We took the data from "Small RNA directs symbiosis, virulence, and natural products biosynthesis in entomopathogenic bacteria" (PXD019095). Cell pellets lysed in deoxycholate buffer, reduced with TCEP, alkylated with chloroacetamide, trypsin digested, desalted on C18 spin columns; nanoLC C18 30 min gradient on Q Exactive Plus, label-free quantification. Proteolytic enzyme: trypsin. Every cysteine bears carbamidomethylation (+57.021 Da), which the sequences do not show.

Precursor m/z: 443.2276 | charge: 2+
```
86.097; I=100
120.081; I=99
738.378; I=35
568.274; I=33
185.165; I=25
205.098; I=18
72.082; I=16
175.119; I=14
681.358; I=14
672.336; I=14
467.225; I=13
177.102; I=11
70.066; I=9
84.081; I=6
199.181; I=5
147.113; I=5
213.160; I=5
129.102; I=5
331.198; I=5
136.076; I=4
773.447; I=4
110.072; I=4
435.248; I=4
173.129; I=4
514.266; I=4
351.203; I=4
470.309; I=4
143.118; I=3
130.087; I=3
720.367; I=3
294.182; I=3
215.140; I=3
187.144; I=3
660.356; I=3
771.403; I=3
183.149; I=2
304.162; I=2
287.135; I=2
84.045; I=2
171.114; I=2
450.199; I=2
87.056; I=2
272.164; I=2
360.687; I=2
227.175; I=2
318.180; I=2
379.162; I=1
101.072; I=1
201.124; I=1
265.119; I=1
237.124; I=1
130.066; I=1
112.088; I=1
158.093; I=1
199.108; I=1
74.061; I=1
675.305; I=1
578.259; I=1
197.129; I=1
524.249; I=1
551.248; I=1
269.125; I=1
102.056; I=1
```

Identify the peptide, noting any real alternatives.
FGLTYER
Posterior probability: 0.99

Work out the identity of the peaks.
74.061  imm(T)
84.045  imm(E-H2O)
86.097  imm(L/I)
102.056  imm(E)
112.088  imm(R-NH3)
120.081  imm(F)
136.076  imm(Y)
143.118  GL-CO internal
158.093  y1-NH3
171.114  GL internal
175.119  y1
177.102  a2
187.144  LT-CO internal
197.129  LT-H2O internal
205.098  b2
215.140  LT internal
237.124  TY-CO internal
265.119  TY internal
272.164  GLT internal
287.135  y2-NH3
304.162  y2
318.180  b3
360.687  y6-H2O(2+)
450.199  y3-NH3
467.225  y3
551.248  y4-NH3
568.274  y4
681.358  y5
720.367  y6-H2O
738.378  y6

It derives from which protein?
TonB-dependent copper receptor (GPY51_04835, A0A6L9JHA7), residues 590 to 596.

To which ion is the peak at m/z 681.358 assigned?
The peak at m/z 681.358 is assigned to y5, which represents the last 5 residues (LTYER), charge 1+.

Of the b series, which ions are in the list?
b2 and b3.